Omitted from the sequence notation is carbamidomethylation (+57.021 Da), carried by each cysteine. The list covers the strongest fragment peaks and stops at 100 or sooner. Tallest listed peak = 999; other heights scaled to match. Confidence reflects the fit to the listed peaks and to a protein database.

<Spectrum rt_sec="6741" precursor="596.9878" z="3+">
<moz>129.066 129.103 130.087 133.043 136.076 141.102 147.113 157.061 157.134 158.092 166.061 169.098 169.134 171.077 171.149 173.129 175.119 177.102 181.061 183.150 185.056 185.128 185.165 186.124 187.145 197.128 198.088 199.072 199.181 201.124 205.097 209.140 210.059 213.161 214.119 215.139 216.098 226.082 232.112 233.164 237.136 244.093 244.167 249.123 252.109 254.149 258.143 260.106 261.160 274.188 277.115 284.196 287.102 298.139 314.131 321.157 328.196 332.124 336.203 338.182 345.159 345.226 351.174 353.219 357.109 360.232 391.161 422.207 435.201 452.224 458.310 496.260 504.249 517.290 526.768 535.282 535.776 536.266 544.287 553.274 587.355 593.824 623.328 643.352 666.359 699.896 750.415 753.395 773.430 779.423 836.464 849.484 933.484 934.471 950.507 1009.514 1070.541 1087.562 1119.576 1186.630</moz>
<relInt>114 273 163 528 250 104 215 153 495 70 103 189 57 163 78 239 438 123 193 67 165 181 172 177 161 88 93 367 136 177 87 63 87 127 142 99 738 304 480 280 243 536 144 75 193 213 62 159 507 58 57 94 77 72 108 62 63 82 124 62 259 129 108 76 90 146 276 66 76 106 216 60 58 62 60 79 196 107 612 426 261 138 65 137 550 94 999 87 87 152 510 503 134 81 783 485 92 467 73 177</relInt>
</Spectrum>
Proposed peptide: NEFLVVHNGIITNYR [0.99]
PTMs: none
Precursor mass error: +5.4 ppm
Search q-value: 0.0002
What each peak is: 175.119 -> y1, 338.182 -> y2, 452.224 -> y3, 553.274 -> y4, 666.359 -> y5, 836.464 -> y7, 950.507 -> y8, 1087.562 -> y9, 544.287 -> y9^2, 1186.630 -> y10, 593.824 -> y10^2, 643.352 -> y11^2, 699.896 -> y12^2, 773.430 -> y13^2, 244.093 -> b2, 391.161 -> b3, 504.249 -> b4, 158.092 -> y1-NH3, 321.157 -> y2-NH3, 435.201 -> y3-NH3, 933.484 -> y8-NH3, 1070.541 -> y9-NH3, 535.282 -> y9-H2O^2, 535.776 -> y9-NH3^2, 226.082 -> b2-H2O, 216.098 -> a2, 284.196 -> internal GII, 336.203 -> internal VVH, 136.076 -> Imm-Y

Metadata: The study's record names Caenorhabditis elegans and Homo sapiens. The digest was prepared with trypsin. Instrument used: Q Exactive HF. Fragmentation used: HCD.